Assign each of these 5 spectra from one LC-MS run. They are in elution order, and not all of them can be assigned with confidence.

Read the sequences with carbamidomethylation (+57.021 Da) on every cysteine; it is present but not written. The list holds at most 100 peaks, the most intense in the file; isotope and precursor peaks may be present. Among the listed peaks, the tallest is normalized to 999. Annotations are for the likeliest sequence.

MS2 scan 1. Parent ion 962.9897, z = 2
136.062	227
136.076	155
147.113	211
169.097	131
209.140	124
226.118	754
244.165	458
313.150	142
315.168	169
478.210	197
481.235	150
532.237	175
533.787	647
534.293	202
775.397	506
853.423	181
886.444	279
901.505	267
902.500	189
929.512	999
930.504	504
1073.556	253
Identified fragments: [(136.076, "immonium Y"), (147.113, "y(1)"), (244.165, "y(2)"), (313.150, "PQS internal"), (532.237, "PEYAA internal"), (775.397, "y(7)"), (886.444, "y(8)-NH3"), (1073.556, "y(10)")]
Best match: ELPAPQSEAVQPEYAAPK
P(correct): 0.60

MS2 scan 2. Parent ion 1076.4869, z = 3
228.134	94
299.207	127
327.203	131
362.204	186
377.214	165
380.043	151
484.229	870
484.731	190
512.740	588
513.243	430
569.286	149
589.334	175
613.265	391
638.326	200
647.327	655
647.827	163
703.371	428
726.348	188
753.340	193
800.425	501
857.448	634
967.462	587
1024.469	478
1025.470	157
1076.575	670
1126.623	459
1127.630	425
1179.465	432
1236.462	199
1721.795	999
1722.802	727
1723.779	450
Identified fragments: -
Best match: no confident match

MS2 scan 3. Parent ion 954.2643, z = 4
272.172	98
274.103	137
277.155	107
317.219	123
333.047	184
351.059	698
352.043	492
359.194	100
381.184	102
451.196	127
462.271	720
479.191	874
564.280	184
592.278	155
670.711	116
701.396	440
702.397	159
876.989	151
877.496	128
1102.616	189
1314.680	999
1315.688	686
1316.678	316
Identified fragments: -
Best match: no peptide assigned

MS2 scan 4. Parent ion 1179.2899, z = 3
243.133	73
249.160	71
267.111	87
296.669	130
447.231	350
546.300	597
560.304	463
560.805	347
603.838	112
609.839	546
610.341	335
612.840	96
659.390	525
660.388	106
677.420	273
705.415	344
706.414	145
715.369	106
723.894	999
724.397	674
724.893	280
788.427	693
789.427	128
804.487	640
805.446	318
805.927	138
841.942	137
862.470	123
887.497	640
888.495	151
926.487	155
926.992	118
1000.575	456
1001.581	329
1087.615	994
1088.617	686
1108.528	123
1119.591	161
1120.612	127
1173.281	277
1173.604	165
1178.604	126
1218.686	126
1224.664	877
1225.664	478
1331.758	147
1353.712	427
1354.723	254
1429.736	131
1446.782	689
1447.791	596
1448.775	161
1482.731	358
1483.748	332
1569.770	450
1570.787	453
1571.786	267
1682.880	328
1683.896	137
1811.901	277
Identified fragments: -
Best match: not identified
Seems to contain ions of: RIAHNIVSNNVLDYLELSEEHSLVEIVANSR (3+, m/z 1178.62): y(4) 447.231, y(5) 546.300, b(6) 705.415, y(7) 788.427, b(7) 804.487, y(8) 887.497, y(9) 1000.575, y(10) 1087.615, y(11) 1224.664, b(12) 1331.758, y(12) 1353.712, b(13) 1446.782, y(15) 1682.880

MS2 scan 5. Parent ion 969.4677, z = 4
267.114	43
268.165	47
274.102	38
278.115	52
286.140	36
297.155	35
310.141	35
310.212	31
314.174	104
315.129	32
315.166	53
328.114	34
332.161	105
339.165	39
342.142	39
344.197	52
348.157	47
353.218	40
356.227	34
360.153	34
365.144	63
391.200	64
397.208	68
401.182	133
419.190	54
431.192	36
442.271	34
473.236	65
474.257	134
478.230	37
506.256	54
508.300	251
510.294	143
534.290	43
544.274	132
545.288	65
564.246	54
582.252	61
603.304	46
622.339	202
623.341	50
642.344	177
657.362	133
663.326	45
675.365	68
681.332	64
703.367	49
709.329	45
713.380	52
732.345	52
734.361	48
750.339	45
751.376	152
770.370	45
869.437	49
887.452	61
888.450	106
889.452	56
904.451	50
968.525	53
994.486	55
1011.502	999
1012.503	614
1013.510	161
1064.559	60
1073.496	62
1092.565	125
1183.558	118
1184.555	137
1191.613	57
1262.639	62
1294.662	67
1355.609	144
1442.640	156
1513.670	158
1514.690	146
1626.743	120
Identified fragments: -
Best match: no confident match

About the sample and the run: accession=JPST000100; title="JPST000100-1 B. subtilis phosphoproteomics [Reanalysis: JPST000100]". Source organism: Bacillus subtilis. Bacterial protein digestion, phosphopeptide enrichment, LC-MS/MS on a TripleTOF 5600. Sample details: extract: phosphopeptide enrichment. The proteins were cleaved with trypsin. The instrument used was TripleTOF 5600.